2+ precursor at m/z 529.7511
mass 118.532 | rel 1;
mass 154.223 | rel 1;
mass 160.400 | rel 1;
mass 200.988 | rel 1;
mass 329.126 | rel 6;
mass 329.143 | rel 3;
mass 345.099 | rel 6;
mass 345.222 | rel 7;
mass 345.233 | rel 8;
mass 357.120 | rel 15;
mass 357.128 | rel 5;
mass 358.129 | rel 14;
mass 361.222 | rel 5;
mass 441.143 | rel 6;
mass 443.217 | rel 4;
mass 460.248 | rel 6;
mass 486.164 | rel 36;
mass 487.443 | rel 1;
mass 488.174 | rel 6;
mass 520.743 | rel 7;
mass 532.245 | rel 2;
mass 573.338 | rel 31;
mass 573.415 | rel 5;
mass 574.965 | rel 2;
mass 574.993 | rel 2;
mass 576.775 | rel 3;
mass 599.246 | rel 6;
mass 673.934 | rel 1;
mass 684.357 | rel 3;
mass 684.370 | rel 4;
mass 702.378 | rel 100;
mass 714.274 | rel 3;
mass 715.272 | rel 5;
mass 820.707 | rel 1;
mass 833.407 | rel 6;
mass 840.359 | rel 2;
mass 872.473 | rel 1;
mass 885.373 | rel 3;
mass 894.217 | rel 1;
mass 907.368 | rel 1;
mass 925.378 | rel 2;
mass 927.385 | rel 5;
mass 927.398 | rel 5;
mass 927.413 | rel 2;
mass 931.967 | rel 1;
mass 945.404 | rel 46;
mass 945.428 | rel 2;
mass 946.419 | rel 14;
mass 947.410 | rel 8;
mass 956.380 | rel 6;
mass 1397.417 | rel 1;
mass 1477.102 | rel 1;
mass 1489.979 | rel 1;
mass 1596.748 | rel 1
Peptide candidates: {"LY[Phospho]ELDGLR": "99%"}
Modified residues: phosphorylation on Y2
Chemical formula: C44H72N11O17P
Calculated monoisotopic mass: 1057.4845 Da
Intensity explained: 66%
Bonds covered: 5 of 7
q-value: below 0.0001
Species: Homo sapiens
Neutral mass: 1057.488 Da
Peaks accounted for: y3 345.222, y4 460.248, y5 573.338, y6 702.378, y7 945.404, b2 357.120, b3 486.164, b4 599.246, b5 714.274, y4-NH3 443.217, y6-H2O 684.370, y7-H2O 927.398, a2 329.126, p-H2O++ 520.743

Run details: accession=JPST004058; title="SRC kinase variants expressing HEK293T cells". Species of origin: Homo sapiens. Recorded for this sample: strain: HEK293T; material: cell lysate; extract: TiO2 phosphopeptide enrichment. Digestion of the proteins employed trypsin.